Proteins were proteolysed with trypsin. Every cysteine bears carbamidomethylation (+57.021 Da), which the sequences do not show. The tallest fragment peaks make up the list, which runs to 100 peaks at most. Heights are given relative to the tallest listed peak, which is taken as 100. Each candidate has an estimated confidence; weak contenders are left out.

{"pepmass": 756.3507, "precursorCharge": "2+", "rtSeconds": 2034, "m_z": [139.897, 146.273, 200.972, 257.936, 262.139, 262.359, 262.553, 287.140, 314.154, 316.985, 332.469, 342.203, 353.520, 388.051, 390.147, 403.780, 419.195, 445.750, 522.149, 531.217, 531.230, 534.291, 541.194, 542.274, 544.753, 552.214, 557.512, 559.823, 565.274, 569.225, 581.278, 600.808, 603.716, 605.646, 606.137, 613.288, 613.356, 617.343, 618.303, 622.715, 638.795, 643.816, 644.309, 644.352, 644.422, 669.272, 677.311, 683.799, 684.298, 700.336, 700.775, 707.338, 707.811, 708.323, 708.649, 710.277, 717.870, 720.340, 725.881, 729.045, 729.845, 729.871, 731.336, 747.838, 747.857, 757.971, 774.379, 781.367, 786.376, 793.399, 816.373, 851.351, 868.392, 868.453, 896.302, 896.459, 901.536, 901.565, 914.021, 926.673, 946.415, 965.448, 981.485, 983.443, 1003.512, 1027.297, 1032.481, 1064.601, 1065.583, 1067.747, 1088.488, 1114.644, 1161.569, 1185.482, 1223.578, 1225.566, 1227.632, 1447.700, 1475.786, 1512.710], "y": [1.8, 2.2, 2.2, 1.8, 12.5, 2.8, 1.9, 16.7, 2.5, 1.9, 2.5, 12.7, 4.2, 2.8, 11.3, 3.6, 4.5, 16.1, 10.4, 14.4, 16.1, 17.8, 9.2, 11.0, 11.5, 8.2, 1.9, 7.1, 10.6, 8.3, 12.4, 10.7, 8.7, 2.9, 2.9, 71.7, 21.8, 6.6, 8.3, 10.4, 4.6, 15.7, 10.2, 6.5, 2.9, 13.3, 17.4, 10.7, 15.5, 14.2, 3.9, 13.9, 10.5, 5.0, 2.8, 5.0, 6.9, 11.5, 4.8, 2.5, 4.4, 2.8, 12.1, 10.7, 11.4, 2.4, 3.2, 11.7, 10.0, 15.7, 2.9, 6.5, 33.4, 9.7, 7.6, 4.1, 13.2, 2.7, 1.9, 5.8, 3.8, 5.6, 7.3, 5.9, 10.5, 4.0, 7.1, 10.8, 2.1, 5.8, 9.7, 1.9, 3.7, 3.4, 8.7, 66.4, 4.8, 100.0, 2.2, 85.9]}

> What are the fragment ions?
262.139 [y2], 731.336 [y5], 868.392 [y6], 981.485 [y7], 1225.566 [y9], 613.288 [y9++], 677.311 [y10++], 287.140 [b3], 531.217 [b5], 644.309 [b6], 781.367 [b7], 1161.569 [y9-CH4SO], 747.838 [precursor-NH3++], 851.351 [internal-PM[+15.9949]IHIY[+79.9663]]

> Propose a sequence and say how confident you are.
TGQPM[+15.9949]IHIY[+79.9663]LDK [98%]

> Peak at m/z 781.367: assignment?
It is b7 at m/z 781.367: the first 7 residues (TGQPMIH), charge 1+.

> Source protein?
RNA-binding protein EWS (EWSR1, Q01844), residues 393 to 404.

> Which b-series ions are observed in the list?
b3, b5, b6 and b7.

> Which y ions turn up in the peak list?
y2, y5, y6, y7, y9 and y10.